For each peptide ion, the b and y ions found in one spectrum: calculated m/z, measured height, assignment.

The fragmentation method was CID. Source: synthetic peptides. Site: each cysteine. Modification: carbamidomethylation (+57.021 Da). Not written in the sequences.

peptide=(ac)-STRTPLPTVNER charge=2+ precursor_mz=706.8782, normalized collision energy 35
304.162 1 y(2)
358.190 3 y(6) 2+
387.199 16 b(3)
418.204 4 y(3)
488.246 10 b(4)
513.783 2 y(9) 2+
517.273 4 y(4)
591.833 4 y(10) 2+
618.321 3 y(5)
619.822 2 b(11) 2+
642.357 5 y(11) 2+
698.383 100 b(6)
715.373 33 y(6)
795.436 1 b(7)
828.457 6 y(7)
896.484 8 b(8)
925.510 72 y(8)
995.552 12 b(9)
1026.558 31 y(9)
1109.595 7 b(10)
1238.638 24 b(11)

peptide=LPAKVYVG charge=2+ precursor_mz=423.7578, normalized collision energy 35
175.108 2 y(2)
211.144 4 b(2)
367.216 100 y(7) 2+
386.242 28 b(7) 2+
509.345 2 b(5)
565.334 2 y(5)
636.372 18 y(6)
672.408 5 b(6)
733.424 11 y(7)
771.476 2 b(7)

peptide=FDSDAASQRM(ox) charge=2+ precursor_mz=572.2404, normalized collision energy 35
166.053 2 y(1)
263.103 19 b(2)
322.154 13 y(2)
340.163 1 y(6) 2+
350.135 7 b(3)
441.193 18 y(8) 2+
450.213 21 y(3)
465.162 16 b(4)
489.717 5 b(9) 2+
498.706 5 y(9) 2+
536.199 24 b(5)
537.245 100 y(4)
607.236 30 b(6)
608.282 85 y(5)
679.319 38 y(6)
694.268 7 b(7)
794.346 21 y(7)
822.326 7 b(8)
881.378 39 y(8)
978.428 21 b(9)
996.405 4 y(9)

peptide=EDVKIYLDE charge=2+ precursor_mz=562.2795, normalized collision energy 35
245.077 23 b(2)
263.087 100 y(2)
344.145 7 b(3)
376.171 47 y(3)
390.711 3 y(6) 2+
431.239 43 b(7) 2+
440.245 10 y(7) 2+
472.240 7 b(4)
488.753 17 b(8) 2+
539.235 90 y(4)
585.324 13 b(5)
652.319 33 y(5)
748.388 43 b(6)
780.414 33 y(6)
861.472 33 b(7)
879.482 13 y(7)
976.499 27 b(8)

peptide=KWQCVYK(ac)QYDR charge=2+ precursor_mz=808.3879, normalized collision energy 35
290.146 5 y(2)
315.182 16 b(2)
376.190 1 y(5) 2+
433.205 2 b(6) 2+
443.240 7 b(3)
453.209 15 y(3)
457.722 2 y(6) 2+
507.256 2 y(7) 2+
518.258 1 b(7) 2+
581.268 33 y(4)
582.287 7 b(8) 2+
587.271 4 y(8) 2+
603.271 7 b(4)
651.301 5 y(9) 2+
702.339 10 b(5)
721.332 5 b(10) 2+
744.340 79 y(10) 2+
751.373 45 y(5)
865.403 13 b(6)
914.437 79 y(6)
1013.505 35 y(7)
1035.508 19 b(7)
1163.567 10 b(8)
1173.536 100 y(8)
1301.594 68 y(9)
1326.630 5 b(9)
1441.657 27 b(10)
1487.674 40 y(10)